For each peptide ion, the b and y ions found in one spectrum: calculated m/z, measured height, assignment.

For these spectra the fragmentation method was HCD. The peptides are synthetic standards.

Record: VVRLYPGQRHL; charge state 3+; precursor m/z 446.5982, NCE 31
132.102	480 [y1]
269.161	90 [y2]
316.200	90 [b5²⁺]
354.201	699 [y6²⁺]
355.245	230 [b3]
364.726	50 [b6²⁺]
393.237	110 [b7²⁺]
425.262	130 [y3]
435.733	210 [y7²⁺]
468.329	450 [b4]
535.317	490 [b9²⁺]
553.320	320 [y4]
570.325	280 [y9²⁺]
603.846	529 [b10²⁺]
610.342	759 [y5]
619.859	549 [y10²⁺]
631.393	929 [b5]
707.395	999 [y6]
785.467	140 [b7]
870.458	70 [y7]

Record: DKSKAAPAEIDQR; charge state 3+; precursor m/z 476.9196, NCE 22
175.119	30 [y1]
244.129	90 [b2]
266.148	150 [y4²⁺]
301.169	70 [b6²⁺]
303.178	999 [y2]
330.669	40 [y5²⁺]
331.161	20 [b3]
349.695	140 [b7²⁺]
385.214	320 [b8²⁺]
414.714	569 [y7²⁺]
418.204	430 [y3]
449.735	599 [b9²⁺]
450.233	260 [y8²⁺]
459.256	30 [b4]
506.277	230 [b10²⁺]
530.293	30 [b5]
531.289	420 [y4]
549.799	40 [y10²⁺]
563.791	969 [b11²⁺]
593.315	480 [y11²⁺]
601.330	260 [b6]
660.331	300 [y5]
731.368	140 [y6]
769.420	70 [b8]
828.421	70 [y7]
898.463	130 [b9]
899.458	70 [y8]

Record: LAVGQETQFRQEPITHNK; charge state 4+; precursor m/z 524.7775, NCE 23
185.128	360 [b2]
261.156	10 [y2]
284.197	51 [b3]
355.203	62 [y6²⁺]
398.215	10 [y3]
499.262	82 [y4]
500.264	41 [y12³⁺]
543.278	31 [y13³⁺]
561.804	21 [y9²⁺]
585.964	93 [y14³⁺]
598.320	10 [b6]
604.971	484 [y15³⁺]
635.339	72 [y10²⁺]
637.994	999 [y16³⁺]
661.673	216 [y17³⁺]
694.352	62 [b12²⁺]
699.367	62 [b7]
709.399	82 [y6]
742.878	21 [b13²⁺]
749.892	93 [y12²⁺]
814.413	165 [y13²⁺]
878.442	21 [y14²⁺]
906.953	144 [y15²⁺]

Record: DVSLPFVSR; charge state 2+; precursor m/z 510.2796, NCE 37
175.119	90 [y1]
215.103	250 [b2]
262.151	40 [y2]
302.135	150 [b3]
303.174	120 [y5²⁺]
361.219	60 [y3]
508.288	100 [y4]
605.341	999 [y5]
718.425	80 [y6]
805.457	500 [y7]

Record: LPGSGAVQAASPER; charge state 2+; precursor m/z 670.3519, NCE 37
175.119	320 [y1]
211.144	160 [b2]
268.166	80 [b3]
304.162	20 [y2]
355.198	40 [b4]
401.214	290 [y3]
412.219	30 [b5]
483.256	60 [b6]
488.246	320 [y4]
559.283	420 [y5]
582.325	30 [b7]
613.810	649 [y13²⁺]
630.321	719 [y6]
710.383	10 [b8]
758.379	999 [y7]
857.448	629 [y8]
928.485	220 [y9]
985.506	410 [y10]
1072.538	330 [y11]
1129.560	969 [y12]
1226.612	180 [y13]

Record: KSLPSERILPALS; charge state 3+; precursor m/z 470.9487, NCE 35
106.050	999 [y1]
216.134	80 [b2]
219.134	210 [y2]
329.218	170 [b3]
387.224	20 [y4]
399.727	70 [b7²⁺]
456.269	160 [b8²⁺]
512.811	679 [b9²⁺]
561.338	280 [b10²⁺]
596.856	959 [b11²⁺]
653.398	60 [b12²⁺]
911.531	20 [b8]
1024.615	70 [b9]
1192.705	40 [b11]

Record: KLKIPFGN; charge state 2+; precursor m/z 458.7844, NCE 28
133.061	382 [y1]
190.082	259 [y2]
242.186	136 [b2]
337.151	99 [y3]
370.281	37 [b3]
392.758	49 [b7²⁺]
434.203	999 [y4]
483.365	284 [b4]
547.287	160 [y5]
675.382	444 [y6]
727.487	111 [b6]
784.508	160 [b7]
788.466	419 [y7]

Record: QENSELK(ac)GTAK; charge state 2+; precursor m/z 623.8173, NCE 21
147.113	130 [y1]
218.150	180 [y2]
258.108	330 [b2]
319.198	90 [y3]
372.151	70 [b3]
376.219	999 [y4]
438.245	50 [y8²⁺]
459.183	30 [b4]
495.267	200 [y9²⁺]
546.325	689 [y5]
559.788	30 [y10²⁺]
588.226	50 [b5]
659.409	799 [y6]
701.310	90 [b6]
788.451	350 [y7]
871.416	60 [b7]
875.483	320 [y8]
989.526	500 [y9]
1029.485	20 [b9]
1100.522	30 [b10]
1118.569	50 [y10]

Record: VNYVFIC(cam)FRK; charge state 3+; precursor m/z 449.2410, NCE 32
147.113	110 [y1]
214.119	230 [b2]
303.214	30 [y2]
305.660	60 [y4²⁺]
362.202	120 [y5²⁺]
377.182	260 [b3]
435.736	400 [y6²⁺]
450.282	140 [y3]
476.250	20 [b4]
485.271	160 [y7²⁺]
566.802	70 [y8²⁺]
610.313	739 [y4]
623.824	30 [y9²⁺]
723.397	490 [y5]
870.465	999 [y6]
969.534	290 [y7]

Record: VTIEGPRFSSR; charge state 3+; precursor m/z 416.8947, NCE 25
201.123	80 [b2]
403.717	140 [y7²⁺]
468.238	200 [y8²⁺]
524.780	859 [y9²⁺]
575.304	999 [y10²⁺]

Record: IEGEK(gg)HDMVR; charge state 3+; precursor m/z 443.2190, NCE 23
175.119	10 [y1]
243.134	200 [b2]
429.198	20 [b4]
450.229	70 [y6²⁺]
514.751	20 [y7²⁺]
520.255	30 [y4]
543.261	999 [y8²⁺]
607.783	669 [y9²⁺]
657.314	30 [y5]